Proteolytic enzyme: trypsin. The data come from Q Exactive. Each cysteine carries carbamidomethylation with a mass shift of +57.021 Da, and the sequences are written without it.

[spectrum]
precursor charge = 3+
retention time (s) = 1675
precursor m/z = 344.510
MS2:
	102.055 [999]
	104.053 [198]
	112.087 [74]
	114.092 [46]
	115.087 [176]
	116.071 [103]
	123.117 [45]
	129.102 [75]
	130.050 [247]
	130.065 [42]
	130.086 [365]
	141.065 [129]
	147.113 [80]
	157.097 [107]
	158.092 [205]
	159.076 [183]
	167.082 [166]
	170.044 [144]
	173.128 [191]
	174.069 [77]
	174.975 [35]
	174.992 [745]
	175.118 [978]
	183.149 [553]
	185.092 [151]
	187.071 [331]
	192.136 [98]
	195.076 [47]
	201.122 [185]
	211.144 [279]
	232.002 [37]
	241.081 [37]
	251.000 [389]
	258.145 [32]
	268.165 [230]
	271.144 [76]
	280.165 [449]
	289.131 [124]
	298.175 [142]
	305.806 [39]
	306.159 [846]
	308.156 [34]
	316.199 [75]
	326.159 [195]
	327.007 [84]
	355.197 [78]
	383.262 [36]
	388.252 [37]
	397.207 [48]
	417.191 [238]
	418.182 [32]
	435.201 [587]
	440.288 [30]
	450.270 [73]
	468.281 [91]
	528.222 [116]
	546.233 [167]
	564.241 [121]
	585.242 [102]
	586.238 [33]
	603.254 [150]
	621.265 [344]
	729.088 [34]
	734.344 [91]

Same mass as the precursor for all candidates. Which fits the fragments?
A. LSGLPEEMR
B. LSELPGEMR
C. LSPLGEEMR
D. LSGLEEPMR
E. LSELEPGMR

Candidate C, LSPLGEEMR. Compare the matched b and y ions: 7 for A, 4 for B, 9 for C, 4 for D and 3 for E.

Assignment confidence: almost certain, 99%
Matched peaks: {"Imm-E": 102.055, "Imm-M": 104.053, "Imm-R-NH3": 112.087, "SP-CO internal": 157.097, "y1-NH3": 158.092, "GE-CO internal": 159.076, "SP-H2O internal": 167.082, "a2": 173.128, "y1": 175.118, "PL-CO internal": 183.149, "SP internal": 185.092, "GE internal": 187.071, "b2": 201.122, "PL internal": 211.144, "PLG internal": 268.165, "b3-H2O": 280.165, "y2-NH3": 289.131, "b3": 298.175, "y2": 306.159, "SPLG internal": 355.197, "PLGE internal": 397.207, "y3-H2O": 417.191, "y3": 435.201, "a5": 440.288, "b5-H2O": 450.270, "b5": 468.281, "y4-H2O": 546.233, "y4": 564.241, "y5-H2O": 603.254, "y5": 621.265, "y6": 734.344}